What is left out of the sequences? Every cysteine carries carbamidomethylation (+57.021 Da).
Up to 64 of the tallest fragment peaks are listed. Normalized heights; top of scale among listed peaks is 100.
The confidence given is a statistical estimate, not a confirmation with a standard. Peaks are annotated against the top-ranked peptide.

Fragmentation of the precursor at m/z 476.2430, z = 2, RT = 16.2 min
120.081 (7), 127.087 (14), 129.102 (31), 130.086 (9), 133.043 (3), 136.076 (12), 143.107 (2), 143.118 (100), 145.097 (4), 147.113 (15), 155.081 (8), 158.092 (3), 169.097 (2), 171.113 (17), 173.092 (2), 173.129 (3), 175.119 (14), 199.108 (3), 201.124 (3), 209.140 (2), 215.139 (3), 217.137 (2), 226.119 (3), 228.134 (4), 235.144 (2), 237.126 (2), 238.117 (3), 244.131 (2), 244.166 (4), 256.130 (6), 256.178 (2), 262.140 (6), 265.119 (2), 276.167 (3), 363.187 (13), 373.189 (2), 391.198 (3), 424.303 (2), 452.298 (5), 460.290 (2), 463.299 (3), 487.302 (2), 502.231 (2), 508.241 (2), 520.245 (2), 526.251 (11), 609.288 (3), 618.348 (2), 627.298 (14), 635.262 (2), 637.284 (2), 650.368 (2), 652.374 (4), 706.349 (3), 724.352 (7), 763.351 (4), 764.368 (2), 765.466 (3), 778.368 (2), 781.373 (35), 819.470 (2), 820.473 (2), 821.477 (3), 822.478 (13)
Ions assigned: y1 +K (147.11) | y2 +D (262.14) | y3 +T (363.19) | y4 +Y (526.25) | y5 +T (627.30) | y6 +P (724.35) | y7 +G (781.37) | b2 +GI (171.11) | b3 +G (228.13) | y1-H2O (129.10) | y1-NH3 (130.09) | y2-H2O (244.13) | y4-H2O (508.24) | y5-H2O (609.29) | a2 (143.12) | int GP-CO (127.09) | int GP (155.08) | int PT (199.11) | int TY-CO (237.13) | int GPT-H2O (238.12) | int GPT (256.13) | int TY (265.12) | Y immonium (136.08)
Proposed peptide: GIGPTYTDK
Posterior probability: 99%
Mods: none; Formula: C42H66N10O15; Mass error: +0.6 ppm; Bond coverage: 7 of 8; Measured neutral mass: 950.471 Da; Stretches of unproven order: G1-I2

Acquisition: Peptides were produced with trypsin as the protease. Spectra were recorded on Q Exactive HF using HCD fragmentation.